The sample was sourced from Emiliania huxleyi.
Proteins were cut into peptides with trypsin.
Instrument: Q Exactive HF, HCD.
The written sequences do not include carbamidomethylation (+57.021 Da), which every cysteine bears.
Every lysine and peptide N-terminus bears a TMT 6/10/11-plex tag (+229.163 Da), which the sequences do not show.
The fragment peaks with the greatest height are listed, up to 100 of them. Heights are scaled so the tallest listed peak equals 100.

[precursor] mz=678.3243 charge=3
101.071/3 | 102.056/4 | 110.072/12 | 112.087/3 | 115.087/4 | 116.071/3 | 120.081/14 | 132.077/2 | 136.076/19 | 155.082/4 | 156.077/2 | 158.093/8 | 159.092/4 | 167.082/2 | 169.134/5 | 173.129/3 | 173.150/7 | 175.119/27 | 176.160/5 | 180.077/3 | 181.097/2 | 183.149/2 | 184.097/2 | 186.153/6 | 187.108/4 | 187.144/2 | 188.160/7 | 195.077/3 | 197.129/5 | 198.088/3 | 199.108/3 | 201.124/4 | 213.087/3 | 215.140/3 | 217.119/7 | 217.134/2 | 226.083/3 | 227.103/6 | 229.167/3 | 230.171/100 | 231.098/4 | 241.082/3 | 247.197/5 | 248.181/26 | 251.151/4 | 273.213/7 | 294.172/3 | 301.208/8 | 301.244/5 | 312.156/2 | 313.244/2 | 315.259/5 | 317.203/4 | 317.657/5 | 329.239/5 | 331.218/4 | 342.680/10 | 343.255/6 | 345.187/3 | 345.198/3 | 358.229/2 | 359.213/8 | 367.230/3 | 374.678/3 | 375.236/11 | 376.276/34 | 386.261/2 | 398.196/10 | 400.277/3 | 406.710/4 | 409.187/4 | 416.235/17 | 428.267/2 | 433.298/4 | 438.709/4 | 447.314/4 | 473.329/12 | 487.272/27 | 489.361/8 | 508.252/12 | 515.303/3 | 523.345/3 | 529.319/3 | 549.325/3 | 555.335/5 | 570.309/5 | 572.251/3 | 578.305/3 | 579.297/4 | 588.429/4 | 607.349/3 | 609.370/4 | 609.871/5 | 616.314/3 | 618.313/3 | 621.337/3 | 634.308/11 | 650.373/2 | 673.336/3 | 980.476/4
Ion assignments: 101.071: immonium Q, 102.056: immonium E, 112.087: immonium R-NH3, 136.076: immonium Y, 158.093: y1-NH3+, 175.119: y1+, 230.171: tag ion, 273.213: a1+, 301.208: b1+, 345.187: y3-CH4SO+, 409.187: y3+, 416.235: b2+, 487.272: b3+, 508.252: y4-CH4SO+, 570.309: b4-CH4SO+, 572.251: y4+, 621.337: y5-CH4SO+, 634.308: b4+, 980.476: y8-CH4SO+
Peptide matches:
* ADAM[Oxidation]NQLEETIYSM[Oxidation]R 0.99
Mass error: +3.3 ppm; Cleavages seen: 7 of 14; Measured neutral mass: 2031.951 Da; Residues the ladder does not order: N5-I11, S13-M14